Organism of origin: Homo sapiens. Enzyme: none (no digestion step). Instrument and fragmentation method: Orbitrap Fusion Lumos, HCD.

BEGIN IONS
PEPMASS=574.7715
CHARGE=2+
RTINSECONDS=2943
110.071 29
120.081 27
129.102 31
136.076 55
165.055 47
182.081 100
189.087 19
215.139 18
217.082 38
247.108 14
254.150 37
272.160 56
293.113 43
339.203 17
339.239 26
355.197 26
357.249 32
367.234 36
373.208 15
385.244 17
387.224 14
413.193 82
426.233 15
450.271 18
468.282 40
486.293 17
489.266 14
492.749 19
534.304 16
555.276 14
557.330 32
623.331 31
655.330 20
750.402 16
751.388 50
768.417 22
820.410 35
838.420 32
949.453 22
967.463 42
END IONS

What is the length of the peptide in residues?
Its length is 9 residues.

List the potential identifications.
FQHPLQSEY
Conf.: confident, 99%
Other possibilities: none in contention

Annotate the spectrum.
imm(H) (110.071); imm(F) (120.081); imm(Y) (136.076); y1 (182.081); int(SE-CO) (189.087); int(SE) (217.082); y2-H2O (293.113); int(PLQ) (339.203); b3 (413.193); int(PLQS) (426.233); int(PLQSE) (555.276); b5 (623.331); b6 (751.388); b7-H2O (820.410); b7 (838.420); b8-H2O (949.453); b8 (967.463)

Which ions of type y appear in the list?
y1.

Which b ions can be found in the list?
b3, b5, b6, b7 and b8.